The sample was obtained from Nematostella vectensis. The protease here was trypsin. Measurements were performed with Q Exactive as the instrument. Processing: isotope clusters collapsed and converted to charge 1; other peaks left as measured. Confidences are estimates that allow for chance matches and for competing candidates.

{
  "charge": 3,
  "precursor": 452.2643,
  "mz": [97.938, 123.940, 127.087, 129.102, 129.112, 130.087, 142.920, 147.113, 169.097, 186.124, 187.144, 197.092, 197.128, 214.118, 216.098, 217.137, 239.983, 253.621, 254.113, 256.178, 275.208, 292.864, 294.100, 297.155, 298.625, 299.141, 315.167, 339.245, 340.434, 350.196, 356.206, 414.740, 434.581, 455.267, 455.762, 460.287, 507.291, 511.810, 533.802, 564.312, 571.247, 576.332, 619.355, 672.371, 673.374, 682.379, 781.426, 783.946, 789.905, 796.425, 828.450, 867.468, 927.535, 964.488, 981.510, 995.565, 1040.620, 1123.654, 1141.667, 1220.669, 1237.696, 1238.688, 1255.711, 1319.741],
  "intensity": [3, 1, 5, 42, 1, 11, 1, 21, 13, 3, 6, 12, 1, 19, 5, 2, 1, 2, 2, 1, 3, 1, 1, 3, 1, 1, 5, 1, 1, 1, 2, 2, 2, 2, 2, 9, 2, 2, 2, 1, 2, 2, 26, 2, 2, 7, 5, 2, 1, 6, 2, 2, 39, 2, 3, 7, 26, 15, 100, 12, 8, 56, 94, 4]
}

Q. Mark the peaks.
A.
  147.11 y1
  275.21 y2
  460.29 y4
  672.37 y6
  414.74 y7²⁺
  927.54 y8
  1040.62 y9
  1141.67 y10
  1255.71 y11
  214.12 b2
  315.17 b3
  129.10 y1-H2O
  130.09 y1-NH3
  455.27 y8-H2O²⁺
  455.76 y8-NH3²⁺
  511.81 y9-H2O²⁺
  1123.65 y10-H2O
  1237.70 y11-H2O
  1238.69 y11-NH3
  619.36 y11-H2O²⁺
  197.09 b2-NH3
  297.16 b3-H2O
  186.12 a2
  216.10 internal NT
  256.18 internal VR
  129.11 imm R

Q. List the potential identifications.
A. VNTLVRPDGQKK - 0.99

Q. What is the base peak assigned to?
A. What appears at m/z 1141.667 is y10, namely the last 10 residues (TLVRPDGQKK), charge 1+.

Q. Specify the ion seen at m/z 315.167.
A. m/z 315.167 represents b3, namely the first 3 residues (VNT), charge 1+.

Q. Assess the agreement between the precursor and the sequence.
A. We calculate m/z 452.2649, so the error is -1.3 ppm.